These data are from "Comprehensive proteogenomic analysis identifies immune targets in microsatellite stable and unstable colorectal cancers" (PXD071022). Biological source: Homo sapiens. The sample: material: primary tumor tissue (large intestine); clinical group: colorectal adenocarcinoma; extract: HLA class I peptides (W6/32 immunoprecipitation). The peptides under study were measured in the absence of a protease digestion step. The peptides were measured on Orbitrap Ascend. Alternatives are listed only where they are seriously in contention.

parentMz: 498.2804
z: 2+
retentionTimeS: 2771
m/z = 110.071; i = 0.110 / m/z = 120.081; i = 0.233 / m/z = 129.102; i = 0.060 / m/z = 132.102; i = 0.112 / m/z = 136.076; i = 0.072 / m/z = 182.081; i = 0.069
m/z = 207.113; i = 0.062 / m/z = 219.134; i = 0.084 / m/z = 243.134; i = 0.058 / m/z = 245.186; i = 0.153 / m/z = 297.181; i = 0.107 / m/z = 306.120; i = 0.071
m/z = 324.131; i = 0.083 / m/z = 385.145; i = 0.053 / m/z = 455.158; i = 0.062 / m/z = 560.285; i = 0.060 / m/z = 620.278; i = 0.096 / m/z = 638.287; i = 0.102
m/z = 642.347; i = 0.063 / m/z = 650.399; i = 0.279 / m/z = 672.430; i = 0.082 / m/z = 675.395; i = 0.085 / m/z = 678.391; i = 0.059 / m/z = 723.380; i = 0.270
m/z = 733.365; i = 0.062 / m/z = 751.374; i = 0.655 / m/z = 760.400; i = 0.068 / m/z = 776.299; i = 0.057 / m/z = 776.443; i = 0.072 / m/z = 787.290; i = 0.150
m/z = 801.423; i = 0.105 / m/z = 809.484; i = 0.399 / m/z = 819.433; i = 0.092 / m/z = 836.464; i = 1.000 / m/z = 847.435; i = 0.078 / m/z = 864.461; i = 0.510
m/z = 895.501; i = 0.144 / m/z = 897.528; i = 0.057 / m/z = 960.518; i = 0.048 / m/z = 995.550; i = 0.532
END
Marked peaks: 132.102 is y1 +L, 245.186 is y2 +L, 672.430 is y6, 809.484 is y7 +H, 324.131 is b3 +GEH, 638.287 is b6 +GKE, 751.374 is b7 +I, 864.461 is b8 +L, 306.120 is b3-H2O, 620.278 is b6-H2O, 733.365 is b7-H2O, 847.435 is b8-NH3, 723.380 is a7, 836.464 is a8, 995.550 is precursor, 110.071 is imm. H
Sequence: GEHGKEILL (95%)
Chemical formula: C44H74N12O14 | Explained intensity: 66% | Bond coverage: 5 of 8 | Protein: A-kinase anchor protein 9 (AKAP9, Q99996) | Location: 1522-1530 | Observed mass: 994.546 Da | Order not shown by the fragments: G1-E2, G4-E6